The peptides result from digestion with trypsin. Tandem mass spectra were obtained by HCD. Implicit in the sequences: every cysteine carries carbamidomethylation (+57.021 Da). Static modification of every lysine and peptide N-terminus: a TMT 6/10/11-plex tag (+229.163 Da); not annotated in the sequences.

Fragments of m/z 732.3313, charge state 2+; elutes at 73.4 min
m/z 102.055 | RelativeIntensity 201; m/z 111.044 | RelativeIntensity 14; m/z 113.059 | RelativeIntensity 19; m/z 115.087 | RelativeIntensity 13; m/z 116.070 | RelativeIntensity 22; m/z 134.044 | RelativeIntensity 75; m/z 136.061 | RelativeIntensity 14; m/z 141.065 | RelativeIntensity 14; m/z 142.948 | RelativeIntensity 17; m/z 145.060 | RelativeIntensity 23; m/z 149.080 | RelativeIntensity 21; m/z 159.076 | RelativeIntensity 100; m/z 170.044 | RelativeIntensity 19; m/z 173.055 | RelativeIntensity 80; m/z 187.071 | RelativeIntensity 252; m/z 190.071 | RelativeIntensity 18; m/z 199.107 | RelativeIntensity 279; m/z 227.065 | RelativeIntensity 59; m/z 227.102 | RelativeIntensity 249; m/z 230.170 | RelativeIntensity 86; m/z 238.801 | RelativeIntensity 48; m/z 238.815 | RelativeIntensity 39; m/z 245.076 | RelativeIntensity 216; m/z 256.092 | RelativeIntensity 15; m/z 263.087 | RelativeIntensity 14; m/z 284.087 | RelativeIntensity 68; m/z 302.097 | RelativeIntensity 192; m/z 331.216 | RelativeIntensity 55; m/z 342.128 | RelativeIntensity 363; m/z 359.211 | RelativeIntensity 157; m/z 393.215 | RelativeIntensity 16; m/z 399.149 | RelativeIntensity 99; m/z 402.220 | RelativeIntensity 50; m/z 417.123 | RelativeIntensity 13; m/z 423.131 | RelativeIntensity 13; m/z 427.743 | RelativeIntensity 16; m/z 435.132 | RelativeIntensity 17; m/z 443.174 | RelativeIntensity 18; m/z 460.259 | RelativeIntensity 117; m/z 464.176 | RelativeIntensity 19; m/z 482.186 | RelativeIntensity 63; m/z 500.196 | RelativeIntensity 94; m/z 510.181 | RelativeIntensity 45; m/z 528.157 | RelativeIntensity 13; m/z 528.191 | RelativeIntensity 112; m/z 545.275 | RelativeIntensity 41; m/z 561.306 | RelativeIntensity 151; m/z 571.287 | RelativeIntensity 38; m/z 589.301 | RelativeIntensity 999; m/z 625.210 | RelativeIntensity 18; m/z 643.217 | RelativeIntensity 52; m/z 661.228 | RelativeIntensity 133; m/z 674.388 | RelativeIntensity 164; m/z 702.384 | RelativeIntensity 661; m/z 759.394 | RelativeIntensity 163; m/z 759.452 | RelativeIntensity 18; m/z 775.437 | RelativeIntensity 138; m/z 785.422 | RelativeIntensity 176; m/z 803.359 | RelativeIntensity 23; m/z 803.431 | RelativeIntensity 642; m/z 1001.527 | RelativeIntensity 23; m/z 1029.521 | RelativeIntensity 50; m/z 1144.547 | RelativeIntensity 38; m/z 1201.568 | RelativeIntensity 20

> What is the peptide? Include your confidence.
ETEITPEDGED (0.99)

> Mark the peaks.
102.055 is immonium E; 134.044 is y1; 145.060 is internal DG-CO; 159.076 is internal GE-CO; 173.055 is internal DG; 187.071 is internal GE; 199.107 is internal TP; 227.102 is internal PE; 230.170 is cleaved tag; 245.076 is y2-H2O; 263.087 is y2; 302.097 is y3-H2O; 331.216 is a1; 342.128 is internal PED; 359.211 is b1; 399.149 is internal PEDG; 417.123 is y4-H2O; 435.132 is y4; 443.174 is internal TPED; 460.259 is b2; 528.191 is internal PEDGE; 561.306 is a3; 571.287 is b3-H2O; 589.301 is b3; 643.217 is y6-H2O; 661.228 is y6; 674.388 is a4; 702.384 is b4; 775.437 is a5; 785.422 is b5-H2O; 803.431 is b5; 1001.527 is a7; 1029.521 is b7; 1144.547 is b8; 1201.568 is b9

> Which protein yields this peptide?
Band 4.1-like protein 3 (Epb41l3, Q9WV92), residues 919 to 929.